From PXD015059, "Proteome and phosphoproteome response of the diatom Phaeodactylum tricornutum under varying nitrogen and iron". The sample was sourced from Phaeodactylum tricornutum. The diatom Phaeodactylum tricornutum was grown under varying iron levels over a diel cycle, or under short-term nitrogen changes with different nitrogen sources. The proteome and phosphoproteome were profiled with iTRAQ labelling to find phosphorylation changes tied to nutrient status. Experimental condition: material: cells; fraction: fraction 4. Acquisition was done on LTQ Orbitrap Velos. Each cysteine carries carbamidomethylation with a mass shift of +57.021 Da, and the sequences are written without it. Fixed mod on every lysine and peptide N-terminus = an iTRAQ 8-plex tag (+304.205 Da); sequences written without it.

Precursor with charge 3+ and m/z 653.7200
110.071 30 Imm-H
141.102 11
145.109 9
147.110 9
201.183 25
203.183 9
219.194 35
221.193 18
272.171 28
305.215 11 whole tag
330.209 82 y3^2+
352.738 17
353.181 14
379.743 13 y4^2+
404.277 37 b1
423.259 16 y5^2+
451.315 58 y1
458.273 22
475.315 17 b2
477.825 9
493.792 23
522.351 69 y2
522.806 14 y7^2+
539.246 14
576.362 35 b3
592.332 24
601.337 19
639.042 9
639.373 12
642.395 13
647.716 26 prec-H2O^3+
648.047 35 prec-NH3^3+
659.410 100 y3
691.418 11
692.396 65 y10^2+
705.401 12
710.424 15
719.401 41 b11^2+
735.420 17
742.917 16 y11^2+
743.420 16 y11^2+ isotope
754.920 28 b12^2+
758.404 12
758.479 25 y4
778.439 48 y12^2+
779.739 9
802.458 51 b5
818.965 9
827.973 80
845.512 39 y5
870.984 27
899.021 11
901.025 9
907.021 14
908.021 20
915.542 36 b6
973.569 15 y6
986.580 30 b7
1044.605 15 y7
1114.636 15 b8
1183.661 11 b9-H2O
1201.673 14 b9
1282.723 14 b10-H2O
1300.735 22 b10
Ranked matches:
  VATPEIAQSVHAK (high, 99%)
PTMs: only the fixed ones | Formula: C73[13C]14H147N23[15N]2O25 | Calculated monoisotopic mass: 1958.1410 Da | Precursor error: -1.5 ppm | Bonds covered: 11 of 12 | Precursor neutral mass: 1958.138 Da | Residues whose order the peaks leave open: P4-E5